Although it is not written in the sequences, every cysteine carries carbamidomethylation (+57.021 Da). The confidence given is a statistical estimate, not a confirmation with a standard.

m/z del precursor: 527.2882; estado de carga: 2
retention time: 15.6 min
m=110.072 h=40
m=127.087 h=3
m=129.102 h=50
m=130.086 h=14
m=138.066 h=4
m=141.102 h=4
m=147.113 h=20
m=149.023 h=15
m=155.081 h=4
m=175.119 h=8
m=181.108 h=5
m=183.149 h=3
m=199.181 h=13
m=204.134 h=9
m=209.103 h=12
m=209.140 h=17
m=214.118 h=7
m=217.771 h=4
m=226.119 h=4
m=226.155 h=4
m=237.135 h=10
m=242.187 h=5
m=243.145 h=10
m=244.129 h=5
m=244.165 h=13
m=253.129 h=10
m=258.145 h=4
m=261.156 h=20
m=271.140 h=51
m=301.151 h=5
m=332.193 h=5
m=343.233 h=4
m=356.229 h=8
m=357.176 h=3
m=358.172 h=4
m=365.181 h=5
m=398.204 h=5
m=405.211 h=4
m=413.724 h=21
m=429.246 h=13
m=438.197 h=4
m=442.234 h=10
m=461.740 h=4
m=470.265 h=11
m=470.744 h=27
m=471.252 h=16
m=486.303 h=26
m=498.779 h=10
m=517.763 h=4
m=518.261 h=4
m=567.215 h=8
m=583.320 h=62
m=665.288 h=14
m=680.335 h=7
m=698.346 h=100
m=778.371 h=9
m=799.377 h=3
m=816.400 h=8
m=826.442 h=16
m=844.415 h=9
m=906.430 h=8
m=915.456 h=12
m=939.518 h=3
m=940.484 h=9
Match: LK[GG]DGPPAGGK
Estimated confidence: 0.99
Modified residues: a diglycine remnant of ubiquitin on K2; Elemental formula: C45H76N14O15; Explained intensity: 46%; Precursor neutral mass: 1052.562 Da; Termini: one end was not made by the enzyme
Peak identities:
147.113 → y1
204.134 → y2
261.156 → y3
332.193 → y4
429.246 → y5
583.320 → y7
698.346 → y8
940.484 → y9
470.744 → y9 2+
356.229 → b2
471.252 → b3
129.102 → y1-H2O
130.086 → y1-NH3
243.145 → y3-H2O
244.129 → y3-NH3
680.335 → y8-H2O
461.740 → y9-H2O 2+
226.119 → int(PAG)

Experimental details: The analysed material came from Phaffia rhodozyma. Sample conditions: strain: CBS 6938; material: cells; time: 12 h culture; extract: K-ε-GG ubiquitin remnant peptide enrichment. Enzyme: trypsin. MS2 spectra: HCD, acquired on Q Exactive HF-X.